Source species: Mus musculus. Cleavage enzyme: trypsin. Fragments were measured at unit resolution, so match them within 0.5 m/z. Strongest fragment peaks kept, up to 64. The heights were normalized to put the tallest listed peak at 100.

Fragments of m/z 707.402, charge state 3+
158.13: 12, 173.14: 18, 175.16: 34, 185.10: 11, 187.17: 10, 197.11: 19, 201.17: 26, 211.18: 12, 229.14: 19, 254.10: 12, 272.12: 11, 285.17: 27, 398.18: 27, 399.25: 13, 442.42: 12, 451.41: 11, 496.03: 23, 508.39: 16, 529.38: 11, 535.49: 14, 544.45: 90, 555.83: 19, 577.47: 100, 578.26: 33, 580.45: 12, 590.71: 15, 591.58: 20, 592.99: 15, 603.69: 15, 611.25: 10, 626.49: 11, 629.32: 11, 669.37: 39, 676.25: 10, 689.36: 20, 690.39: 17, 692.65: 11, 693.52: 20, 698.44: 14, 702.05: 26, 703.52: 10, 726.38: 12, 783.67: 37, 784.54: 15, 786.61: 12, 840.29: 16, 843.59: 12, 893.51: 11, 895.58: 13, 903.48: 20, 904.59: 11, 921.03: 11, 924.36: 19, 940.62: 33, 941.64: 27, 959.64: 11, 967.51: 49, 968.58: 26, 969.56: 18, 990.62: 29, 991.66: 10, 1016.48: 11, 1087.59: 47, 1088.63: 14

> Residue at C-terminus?
Arginine [R].

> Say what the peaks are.
y1-NH3 (158.13) | y1 (175.16) | b2 (187.17) | b4 (442.42) | y12++ (577.47) | b11++ (590.71) | y20+++ (669.37) | y16++ (783.67) | y8 (786.61) | y17++ (840.29) | y9 (843.59) | b18++ (895.58) | b19++ (924.36) | y10 (940.62) | b9 or y19++ (967.51)

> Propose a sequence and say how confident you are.
DAVRIPTVDGRPGLALGTGVR
How sure: 99%

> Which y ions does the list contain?
y1, y8, y9, y10, y12, y16, y17 and y20.

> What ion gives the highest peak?
Ion y12++ is the peak at m/z 577.47: the last 12 residues (GRPGLALGTGVR), charge 2+.